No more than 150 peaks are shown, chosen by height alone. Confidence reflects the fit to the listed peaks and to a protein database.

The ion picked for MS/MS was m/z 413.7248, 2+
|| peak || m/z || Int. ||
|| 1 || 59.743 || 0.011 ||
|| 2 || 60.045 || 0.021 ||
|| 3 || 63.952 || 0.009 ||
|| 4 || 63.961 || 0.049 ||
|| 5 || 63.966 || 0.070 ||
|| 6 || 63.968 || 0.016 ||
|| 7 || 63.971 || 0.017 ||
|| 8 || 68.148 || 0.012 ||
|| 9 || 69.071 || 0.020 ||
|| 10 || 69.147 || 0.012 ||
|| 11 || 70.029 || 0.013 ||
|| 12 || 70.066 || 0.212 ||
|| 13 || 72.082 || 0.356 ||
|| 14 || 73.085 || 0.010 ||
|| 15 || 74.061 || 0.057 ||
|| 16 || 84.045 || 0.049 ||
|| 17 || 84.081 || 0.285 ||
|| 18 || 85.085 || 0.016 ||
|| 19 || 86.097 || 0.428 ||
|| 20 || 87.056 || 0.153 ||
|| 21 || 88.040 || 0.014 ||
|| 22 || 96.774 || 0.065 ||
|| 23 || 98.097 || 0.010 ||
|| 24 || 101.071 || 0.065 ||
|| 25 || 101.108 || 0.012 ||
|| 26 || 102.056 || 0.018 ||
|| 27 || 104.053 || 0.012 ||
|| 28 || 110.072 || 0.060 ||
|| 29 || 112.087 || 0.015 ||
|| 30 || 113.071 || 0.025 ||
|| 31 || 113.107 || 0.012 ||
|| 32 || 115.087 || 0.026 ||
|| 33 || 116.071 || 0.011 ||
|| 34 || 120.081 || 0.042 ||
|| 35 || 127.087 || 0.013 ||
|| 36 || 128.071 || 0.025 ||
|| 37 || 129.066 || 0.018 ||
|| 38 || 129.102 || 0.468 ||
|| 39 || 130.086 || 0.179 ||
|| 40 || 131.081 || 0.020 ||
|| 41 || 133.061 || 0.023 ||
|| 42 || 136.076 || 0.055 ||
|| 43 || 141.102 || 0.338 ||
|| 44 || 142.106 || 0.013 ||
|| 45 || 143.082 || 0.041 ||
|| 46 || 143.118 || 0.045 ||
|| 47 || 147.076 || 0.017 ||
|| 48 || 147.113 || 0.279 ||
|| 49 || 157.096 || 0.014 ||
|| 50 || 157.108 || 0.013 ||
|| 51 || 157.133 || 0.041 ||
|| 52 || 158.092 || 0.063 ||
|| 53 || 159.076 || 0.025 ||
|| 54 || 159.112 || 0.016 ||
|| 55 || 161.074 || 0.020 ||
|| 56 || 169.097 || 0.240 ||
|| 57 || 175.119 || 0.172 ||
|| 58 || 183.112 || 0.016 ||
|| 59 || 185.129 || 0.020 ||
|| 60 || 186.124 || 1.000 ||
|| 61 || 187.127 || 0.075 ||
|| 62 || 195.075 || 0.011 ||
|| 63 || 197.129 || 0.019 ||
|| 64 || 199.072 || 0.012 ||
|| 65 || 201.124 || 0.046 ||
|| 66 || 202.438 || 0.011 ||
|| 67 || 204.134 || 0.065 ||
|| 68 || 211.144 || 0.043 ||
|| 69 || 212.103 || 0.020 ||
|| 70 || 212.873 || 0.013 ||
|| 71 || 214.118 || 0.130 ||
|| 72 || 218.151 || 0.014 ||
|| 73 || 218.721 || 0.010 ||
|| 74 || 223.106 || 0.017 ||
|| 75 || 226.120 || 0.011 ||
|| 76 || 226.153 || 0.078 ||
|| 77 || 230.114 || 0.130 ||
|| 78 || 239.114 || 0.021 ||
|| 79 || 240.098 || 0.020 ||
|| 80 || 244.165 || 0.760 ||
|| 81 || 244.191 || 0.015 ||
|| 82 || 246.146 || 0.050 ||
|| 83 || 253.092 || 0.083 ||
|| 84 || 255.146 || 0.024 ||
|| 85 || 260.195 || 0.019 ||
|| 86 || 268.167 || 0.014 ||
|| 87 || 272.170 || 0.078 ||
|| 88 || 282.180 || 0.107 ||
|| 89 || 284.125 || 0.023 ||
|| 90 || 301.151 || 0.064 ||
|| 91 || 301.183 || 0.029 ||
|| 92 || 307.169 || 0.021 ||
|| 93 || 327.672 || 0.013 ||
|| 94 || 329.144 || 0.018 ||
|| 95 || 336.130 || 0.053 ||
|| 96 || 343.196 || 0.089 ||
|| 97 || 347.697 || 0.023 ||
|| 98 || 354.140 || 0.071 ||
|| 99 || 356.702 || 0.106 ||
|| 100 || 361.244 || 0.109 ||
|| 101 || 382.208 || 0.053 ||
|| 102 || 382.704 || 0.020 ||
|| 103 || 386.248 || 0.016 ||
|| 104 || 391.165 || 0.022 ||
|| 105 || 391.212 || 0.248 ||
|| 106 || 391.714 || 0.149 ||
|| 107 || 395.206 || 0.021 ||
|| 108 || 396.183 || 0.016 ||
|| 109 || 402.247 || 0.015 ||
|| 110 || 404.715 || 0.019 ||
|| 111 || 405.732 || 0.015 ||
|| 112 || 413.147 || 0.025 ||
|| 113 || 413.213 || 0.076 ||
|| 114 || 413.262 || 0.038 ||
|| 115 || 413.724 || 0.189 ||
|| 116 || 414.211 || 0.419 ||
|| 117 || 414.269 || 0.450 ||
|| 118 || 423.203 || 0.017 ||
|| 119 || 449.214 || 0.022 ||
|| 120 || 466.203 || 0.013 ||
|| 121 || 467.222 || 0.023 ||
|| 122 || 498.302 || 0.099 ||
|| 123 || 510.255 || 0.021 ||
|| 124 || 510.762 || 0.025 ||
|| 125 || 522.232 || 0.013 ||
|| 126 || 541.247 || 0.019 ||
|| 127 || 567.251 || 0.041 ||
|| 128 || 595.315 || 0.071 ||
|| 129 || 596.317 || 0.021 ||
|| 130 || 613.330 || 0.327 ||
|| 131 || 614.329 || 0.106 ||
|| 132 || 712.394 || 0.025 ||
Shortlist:
1) [Carbamidomethyl]-GVDHTLK	0.85
2) none of these	0.15
Calculated mass: 825.4345 Da
Precursor error: +0.7 ppm
Matched intensity: 48%
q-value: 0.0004
Order taken from the database: none
Ion assignments: 72.082 = immonium V, 73.085 = immonium V isotope, 74.061 = immonium T, 84.081 = immonium K-NH3, 85.085 = immonium K-NH3 isotope, 86.097 = immonium L/I, 87.056 = a1, 88.040 = immonium D, 101.108 = immonium K, 110.072 = immonium H, 129.102 = y1-H2O, 130.086 = y1-NH3, 147.113 = y1, 186.124 = a2, 187.127 = a2 isotope, 214.118 = b2, 239.114 = internal HT, 253.092 = internal DH, 260.195 = y2, 301.151 = a3, 307.169 = y5^2+, 329.144 = b3, 336.130 = internal DHT-H2O, 347.697 = y6-H2O^2+, 354.140 = internal DHT, 356.702 = y6^2+, 361.244 = y3, 404.715 = precursor-H2O^2+, 413.724 = precursor^2+, 466.203 = b4, 467.222 = internal DHTL, 498.302 = y4, 567.251 = b5, 595.315 = y5-H2O, 596.317 = y5-H2O isotope, 613.330 = y5, 614.329 = y5 isotope, 712.394 = y6

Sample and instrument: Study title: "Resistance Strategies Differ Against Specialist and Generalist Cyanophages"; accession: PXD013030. Digestion protease: trypsin. For these measurements the instrument was Q Exactive and fragmentation was done by HCD.